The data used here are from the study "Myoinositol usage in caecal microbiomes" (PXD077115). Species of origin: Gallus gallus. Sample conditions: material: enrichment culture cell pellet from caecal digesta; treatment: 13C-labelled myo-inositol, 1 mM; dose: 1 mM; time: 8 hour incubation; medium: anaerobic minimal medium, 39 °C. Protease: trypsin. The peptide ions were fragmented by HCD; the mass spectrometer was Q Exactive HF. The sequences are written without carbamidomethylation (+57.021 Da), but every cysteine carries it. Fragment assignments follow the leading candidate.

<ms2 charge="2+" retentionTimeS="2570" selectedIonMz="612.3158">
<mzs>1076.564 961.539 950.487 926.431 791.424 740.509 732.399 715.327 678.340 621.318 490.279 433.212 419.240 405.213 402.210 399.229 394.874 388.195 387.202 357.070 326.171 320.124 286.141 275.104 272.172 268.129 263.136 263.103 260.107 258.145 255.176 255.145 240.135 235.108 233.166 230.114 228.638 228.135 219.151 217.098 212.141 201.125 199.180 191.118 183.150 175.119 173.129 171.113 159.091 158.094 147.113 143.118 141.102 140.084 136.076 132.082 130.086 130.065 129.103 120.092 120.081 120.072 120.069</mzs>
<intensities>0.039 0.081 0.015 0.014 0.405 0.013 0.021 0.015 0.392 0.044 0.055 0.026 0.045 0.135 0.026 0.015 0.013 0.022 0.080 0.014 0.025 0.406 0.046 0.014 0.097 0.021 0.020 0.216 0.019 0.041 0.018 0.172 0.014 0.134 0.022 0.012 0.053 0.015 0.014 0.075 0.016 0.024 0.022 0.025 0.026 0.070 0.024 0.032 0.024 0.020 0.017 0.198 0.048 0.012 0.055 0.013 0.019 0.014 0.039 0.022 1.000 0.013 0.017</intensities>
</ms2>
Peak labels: 175.119 = y1 +R; 272.172 = y2 +P; 419.240 = y3 +F; 490.279 = y4 +A; 621.318 = y5 +M; 678.340 = y6 +G; 791.424 = y7 +L; 961.539 = y9 +GI; 1076.564 = y10 +D; 263.103 = b2 +FD; 320.124 = b3 +G; 433.212 = b4 +I; 158.094 = y1-17; 255.145 = y2-17; 402.210 = y3-17; 235.108 = a2; 405.213 = a4; 143.118 = GI-28 internal; 171.113 = GI internal; 260.107 = GMA internal; 286.141 = DGI internal; 120.081 = Imm-F
Shortlist: {"FDGILGMAFPR": "99%"}
Modifications: none
Formula: C57H86N14O14S
Explained intensity: 79%
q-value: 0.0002
Taxon: Gallus gallus
Precursor neutral mass: 1222.617 Da
Order not fixed by the main ion series: none